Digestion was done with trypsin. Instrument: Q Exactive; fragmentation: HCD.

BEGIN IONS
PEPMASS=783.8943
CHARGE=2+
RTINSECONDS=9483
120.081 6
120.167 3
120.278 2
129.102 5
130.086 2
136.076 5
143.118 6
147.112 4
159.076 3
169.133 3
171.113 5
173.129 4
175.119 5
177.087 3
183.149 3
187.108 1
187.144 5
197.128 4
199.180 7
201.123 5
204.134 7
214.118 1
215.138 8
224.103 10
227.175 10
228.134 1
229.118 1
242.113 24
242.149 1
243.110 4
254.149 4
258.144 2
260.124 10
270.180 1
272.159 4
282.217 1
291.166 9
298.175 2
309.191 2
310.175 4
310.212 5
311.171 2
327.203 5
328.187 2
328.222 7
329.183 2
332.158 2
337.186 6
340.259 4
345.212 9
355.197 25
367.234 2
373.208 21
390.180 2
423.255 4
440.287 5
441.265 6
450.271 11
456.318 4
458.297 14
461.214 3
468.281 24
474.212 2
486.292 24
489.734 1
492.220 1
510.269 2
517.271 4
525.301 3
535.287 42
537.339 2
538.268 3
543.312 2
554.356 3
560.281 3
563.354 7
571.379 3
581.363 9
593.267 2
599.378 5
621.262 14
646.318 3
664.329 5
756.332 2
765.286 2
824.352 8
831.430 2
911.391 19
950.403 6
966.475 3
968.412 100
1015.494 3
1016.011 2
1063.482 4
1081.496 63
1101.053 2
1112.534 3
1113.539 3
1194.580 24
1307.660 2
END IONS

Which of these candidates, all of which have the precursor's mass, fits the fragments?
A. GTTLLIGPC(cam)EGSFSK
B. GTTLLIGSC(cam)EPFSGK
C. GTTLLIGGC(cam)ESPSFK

B, that is, GTTLLIGSC(cam)EPFSGK.

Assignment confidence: near certain, 99%
Peak identities: 147.112 [y1] | 204.134 [y2] | 291.166 [y3] | 535.287 [y5] | 664.329 [y6] | 824.352 [y7] | 911.391 [y8] | 968.412 [y9] | 1081.496 [y10] | 1194.580 [y11] | 1307.660 [y12] | 159.076 [b2] | 260.124 [b3] | 373.208 [b4] | 486.292 [b5] | 599.378 [b6] | 129.102 [y1-H2O] | 130.086 [y1-NH3] | 187.108 [y2-NH3] | 517.271 [y5-H2O] | 646.318 [y6-H2O] | 950.403 [y9-H2O] | 1063.482 [y10-H2O] | 242.113 [b3-H2O] | 355.197 [b4-H2O] | 468.281 [b5-H2O] | 581.363 [b6-H2O] | 345.212 [a4] | 458.297 [a5] | 571.379 [a6] | 143.118 [int IG-CO] | 171.113 [int IG] | 187.144 [int TL-CO] | 197.128 [int TL-H2O] | 199.180 [int LL-CO] | 215.138 [int TL] | 227.175 [int LL] | 258.144 [int IGS] | 310.212 [int TLL-H2O] | 328.222 [int TLL] | 332.158 [int PFS] | 340.259 [int LLI] | 120.081 [Imm-F]